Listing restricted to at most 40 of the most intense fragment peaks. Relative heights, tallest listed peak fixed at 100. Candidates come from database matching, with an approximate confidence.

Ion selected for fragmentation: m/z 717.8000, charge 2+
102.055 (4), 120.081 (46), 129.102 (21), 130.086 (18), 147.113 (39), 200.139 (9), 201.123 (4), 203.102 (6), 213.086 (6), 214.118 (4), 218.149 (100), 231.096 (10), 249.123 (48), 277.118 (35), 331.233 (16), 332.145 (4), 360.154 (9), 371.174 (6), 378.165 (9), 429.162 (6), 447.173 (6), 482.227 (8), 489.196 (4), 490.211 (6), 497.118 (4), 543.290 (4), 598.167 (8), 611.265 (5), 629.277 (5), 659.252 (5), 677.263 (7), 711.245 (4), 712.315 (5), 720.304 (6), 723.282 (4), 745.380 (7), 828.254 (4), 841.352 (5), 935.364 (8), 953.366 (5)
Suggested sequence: FETETDTEC(+47.98)IAK
Match probability: 90%
Not ruled out: none close
PTMs: trioxidation on C9 | Elemental formula: C58H91N13O27S | Theoretical neutral mass: 1433.5868 Da | Error: -0.9 ppm | Explained intensity: 85% | Bonds covered: 8 of 11
Annotation: {"218.149": "y(2)", "249.123": "a(2)", "120.081": "imm(F)", "147.113": "y(1)", "277.118": "b(2)", "129.102": "y(1)-H2O", "130.086": "y(1)-NH3", "331.233": "y(3)", "231.096": "ET internal", "360.154": "b(3)-H2O", "378.165": "b(3)", "200.139": "y(2)-H2O", "482.227": "y(4)", "935.364": "b(8)-H2O", "447.173": "TETD internal", "203.102": "ET-CO internal", "213.086": "ET-H2O internal", "953.366": "b(8)", "611.265": "y(5)", "712.315": "y(6)", "489.196": "b(4)-H2O", "497.118": "DTEC(+47.98) internal", "102.055": "imm(E)", "723.282": "b(6)", "201.123": "y(2)-NH3", "332.145": "TET internal"}

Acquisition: Taxon: Sordaria macrospora. Recorded for this sample: strain: R19027 (wild type); genotype: wild type; genome: PRJNA391581; material: mycelium; time: 7 days; medium: BMM liquid medium; method: trypsin digestion, pH 8. enzyme=trypsin.